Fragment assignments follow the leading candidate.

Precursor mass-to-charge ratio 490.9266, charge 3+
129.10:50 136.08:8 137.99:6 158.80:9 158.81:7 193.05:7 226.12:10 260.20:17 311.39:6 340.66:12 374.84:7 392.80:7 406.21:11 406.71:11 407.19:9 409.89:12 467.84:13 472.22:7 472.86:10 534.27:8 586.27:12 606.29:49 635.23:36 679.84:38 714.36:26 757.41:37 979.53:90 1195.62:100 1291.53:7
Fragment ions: 260.20 -> y2 +LK, 757.41 -> y7, 472.22 -> b5, 586.27 -> b6 +N, 714.36 -> b7 +K, 406.21 -> b8²⁺ +P, 606.29 -> b12²⁺, 129.10 -> y1-H2O
Candidate: RSGNGNKPPSTDLK
Confidence in the match: probable, 90%
Calculated monoisotopic mass: 1469.7587 Da; Intensity explained: 34%; Bonds covered: 5 of 13; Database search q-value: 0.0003; Source protein: Ras-related protein Rab-13 (RAB13, P51153); Protein positions: 177-190; Neutral mass: 1469.758 Da; Order not fixed by the main ion series: R1-G5, P9-D12, L13-K14

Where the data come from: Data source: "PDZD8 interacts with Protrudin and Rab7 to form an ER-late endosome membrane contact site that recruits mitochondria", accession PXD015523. Sample source (organism): Homo sapiens. The enzyme used for digestion was trypsin. Measurements were performed with Q Exactive Plus as the instrument. Where isotope peaks gave a fragment's charge, it was converted to its singly charged m/z.